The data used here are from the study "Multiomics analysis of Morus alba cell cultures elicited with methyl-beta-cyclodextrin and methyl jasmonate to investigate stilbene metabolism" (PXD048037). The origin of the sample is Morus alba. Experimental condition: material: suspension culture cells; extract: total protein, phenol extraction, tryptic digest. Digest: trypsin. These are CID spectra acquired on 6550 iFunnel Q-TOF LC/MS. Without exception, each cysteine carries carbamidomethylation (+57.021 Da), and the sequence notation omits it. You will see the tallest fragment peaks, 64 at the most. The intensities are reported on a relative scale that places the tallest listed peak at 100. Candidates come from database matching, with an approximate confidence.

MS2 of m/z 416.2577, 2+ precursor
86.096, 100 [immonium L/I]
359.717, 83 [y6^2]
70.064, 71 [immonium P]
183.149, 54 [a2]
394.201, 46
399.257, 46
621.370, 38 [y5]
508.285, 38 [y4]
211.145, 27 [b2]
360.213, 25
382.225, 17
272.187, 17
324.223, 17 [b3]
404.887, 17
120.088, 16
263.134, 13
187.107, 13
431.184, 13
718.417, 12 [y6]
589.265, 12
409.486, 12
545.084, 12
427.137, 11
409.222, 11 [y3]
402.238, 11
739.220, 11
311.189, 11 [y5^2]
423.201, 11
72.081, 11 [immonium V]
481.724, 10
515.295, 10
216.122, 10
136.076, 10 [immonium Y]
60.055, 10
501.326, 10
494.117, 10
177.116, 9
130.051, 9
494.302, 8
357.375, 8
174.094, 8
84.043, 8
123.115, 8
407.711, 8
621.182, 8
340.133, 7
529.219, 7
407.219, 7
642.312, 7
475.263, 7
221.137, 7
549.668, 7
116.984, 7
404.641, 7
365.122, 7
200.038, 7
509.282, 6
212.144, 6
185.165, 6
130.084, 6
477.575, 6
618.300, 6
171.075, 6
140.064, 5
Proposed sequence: LPLVYAR, likely, 80%; alternatively anything else, long shot, 20%
Neutral mass: 830.501 Da